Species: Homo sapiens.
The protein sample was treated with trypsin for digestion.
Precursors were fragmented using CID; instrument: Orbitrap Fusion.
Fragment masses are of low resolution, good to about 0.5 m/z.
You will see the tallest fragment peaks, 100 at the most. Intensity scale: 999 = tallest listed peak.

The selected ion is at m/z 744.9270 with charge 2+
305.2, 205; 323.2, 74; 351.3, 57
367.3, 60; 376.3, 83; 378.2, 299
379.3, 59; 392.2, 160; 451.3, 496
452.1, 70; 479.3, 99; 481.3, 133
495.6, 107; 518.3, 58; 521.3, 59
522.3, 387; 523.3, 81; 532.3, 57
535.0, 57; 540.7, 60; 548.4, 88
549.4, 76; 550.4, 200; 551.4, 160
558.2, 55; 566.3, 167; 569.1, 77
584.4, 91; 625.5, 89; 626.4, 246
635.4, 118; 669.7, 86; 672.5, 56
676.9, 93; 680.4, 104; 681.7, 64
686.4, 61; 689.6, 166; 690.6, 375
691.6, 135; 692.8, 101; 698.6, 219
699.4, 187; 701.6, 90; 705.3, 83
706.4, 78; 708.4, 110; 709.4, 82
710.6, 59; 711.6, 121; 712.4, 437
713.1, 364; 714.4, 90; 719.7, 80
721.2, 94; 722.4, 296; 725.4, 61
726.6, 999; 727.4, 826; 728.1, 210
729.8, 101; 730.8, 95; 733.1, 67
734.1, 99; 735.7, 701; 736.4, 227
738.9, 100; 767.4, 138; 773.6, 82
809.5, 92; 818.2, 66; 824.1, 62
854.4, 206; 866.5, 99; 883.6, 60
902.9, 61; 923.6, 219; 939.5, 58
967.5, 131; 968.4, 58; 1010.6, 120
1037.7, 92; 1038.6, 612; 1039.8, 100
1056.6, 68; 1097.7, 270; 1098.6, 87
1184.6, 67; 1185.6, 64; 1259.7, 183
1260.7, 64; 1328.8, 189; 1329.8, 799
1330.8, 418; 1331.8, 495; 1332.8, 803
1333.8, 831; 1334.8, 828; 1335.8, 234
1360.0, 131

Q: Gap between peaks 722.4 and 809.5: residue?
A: The separation is 87.1, consistent with serine (S) at residue mass 87.0.

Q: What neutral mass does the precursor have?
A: 1487.839 Da, the result of (m/z minus 1.00728) times 2.

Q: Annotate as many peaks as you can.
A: y2 at 522.3 | y3 at 635.4 | y4 at 722.4 | y5 at 809.5 | y6 at 866.5 | y7 at 923.6 | y8 at 1010.6 | y9 at 1097.7 | b1 at 392.2 | b2 at 479.3 | b3 at 566.3 | b5 at 680.4 | b6 at 767.4 | b7 at 854.4 | b8 at 967.5 | b9 at 1038.6 | b3-H2O at 548.4 | a8 at 939.5 | y1 or a2 at 451.3 | precursor-H2O(2+) at 735.7 | y2 isotope at 523.3 | b8 isotope at 968.4 | b9 isotope at 1039.8 | y9 isotope at 1098.6

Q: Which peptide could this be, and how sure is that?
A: (tmtpro)-SSSGGSSLAK(tmtpro) - high

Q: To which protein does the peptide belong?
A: ATP-dependent DNA helicase Q5 (RECQL5, O94762), residues 734 to 743.

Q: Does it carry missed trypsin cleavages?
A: It has none.